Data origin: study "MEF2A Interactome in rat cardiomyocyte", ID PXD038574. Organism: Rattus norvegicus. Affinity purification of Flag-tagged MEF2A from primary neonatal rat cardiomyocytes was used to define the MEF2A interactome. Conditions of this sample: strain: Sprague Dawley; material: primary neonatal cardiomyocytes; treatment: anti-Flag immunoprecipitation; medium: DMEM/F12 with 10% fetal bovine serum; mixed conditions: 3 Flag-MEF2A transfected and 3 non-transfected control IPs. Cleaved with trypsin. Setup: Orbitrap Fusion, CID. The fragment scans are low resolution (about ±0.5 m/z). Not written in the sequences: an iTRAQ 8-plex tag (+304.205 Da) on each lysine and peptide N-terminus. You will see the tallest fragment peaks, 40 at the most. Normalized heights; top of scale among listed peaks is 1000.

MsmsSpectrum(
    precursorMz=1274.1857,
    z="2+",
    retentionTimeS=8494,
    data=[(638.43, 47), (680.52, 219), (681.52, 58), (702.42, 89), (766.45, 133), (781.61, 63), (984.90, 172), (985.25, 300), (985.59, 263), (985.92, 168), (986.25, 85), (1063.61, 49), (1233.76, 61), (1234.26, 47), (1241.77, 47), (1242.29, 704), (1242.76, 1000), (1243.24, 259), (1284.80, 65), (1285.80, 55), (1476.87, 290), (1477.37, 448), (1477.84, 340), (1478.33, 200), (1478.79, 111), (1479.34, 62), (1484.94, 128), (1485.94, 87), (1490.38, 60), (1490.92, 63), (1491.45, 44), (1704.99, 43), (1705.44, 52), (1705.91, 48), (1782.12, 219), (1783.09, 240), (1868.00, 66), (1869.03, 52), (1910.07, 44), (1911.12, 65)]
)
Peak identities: y6 (680.52); y7 (781.61); y12 (1284.80); y14 (1484.94); y17 (1782.12); y18 (1910.07); b3 (638.43); b4 (766.45); b7 (1063.61); b15 (1868.00); y6 iso1 (681.52); y12 iso1 (1285.80); y14 iso1 (1485.94); y17 iso1 (1783.09); b15 iso1 (1869.03)
Putative peptide: M(ox)SVQPTVSLGGFEITPPVVLR
Probability: 0.90
Alternatives: none
Mods: oxidation on M1; Formula: C108[13C]7H191N28[15N]O33S; Calculated mass: 2546.4085 Da; Error: -20.3 ppm; Share of listed intensity explained: 23%; Bond coverage: 6 of 20; Protein's organism: Rattus norvegicus; Measured neutral mass: 2546.357 Da